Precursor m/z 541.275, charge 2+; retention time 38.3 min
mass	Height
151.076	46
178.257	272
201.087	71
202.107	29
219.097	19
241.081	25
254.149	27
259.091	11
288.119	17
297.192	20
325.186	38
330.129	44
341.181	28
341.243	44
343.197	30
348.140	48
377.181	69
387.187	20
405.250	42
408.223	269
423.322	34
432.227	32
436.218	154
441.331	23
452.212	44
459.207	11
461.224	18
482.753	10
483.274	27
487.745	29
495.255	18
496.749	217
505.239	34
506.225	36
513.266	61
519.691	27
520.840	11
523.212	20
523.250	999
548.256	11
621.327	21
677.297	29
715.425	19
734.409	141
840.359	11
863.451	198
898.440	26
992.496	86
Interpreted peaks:
219.097  y(2) +EA
348.140  y(3) +E
461.224  y(4) +I
548.256  y(5) +S
677.297  y(6) +E
840.359  y(7) +Y
405.250  b(3) +KIY
621.327  b(5) +ES
734.409  b(6) +I
863.451  b(7) +E
432.227  b(7)^2+
992.496  b(8) +E
496.749  b(8)^2+
201.087  y(2)-H2O
330.129  y(3)-H2O
487.745  b(8)-H2O^2+
459.207  internal-ESIE
Peptide call: KIYESIEEA (confidence 0.99)
Modifications: none; Theoretical neutral mass: 1080.5339 Da; Bonds covered: 7 of 8; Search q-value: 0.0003; Source protein: Rho-associated protein kinase 2 (ROCK2, O75116); Protein positions: 720-728; Residues whose order the peaks leave open: K1-I2

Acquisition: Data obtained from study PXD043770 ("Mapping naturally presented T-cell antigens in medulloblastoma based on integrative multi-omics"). Source organism: Homo sapiens. The sample: material: brain tumor tissue; clinical group: medulloblastoma; extract: HLA class I immunoprecipitation (W6/32). Proteolytic digestion was not part of the sample preparation. Setup: Orbitrap Fusion Lumos, CID.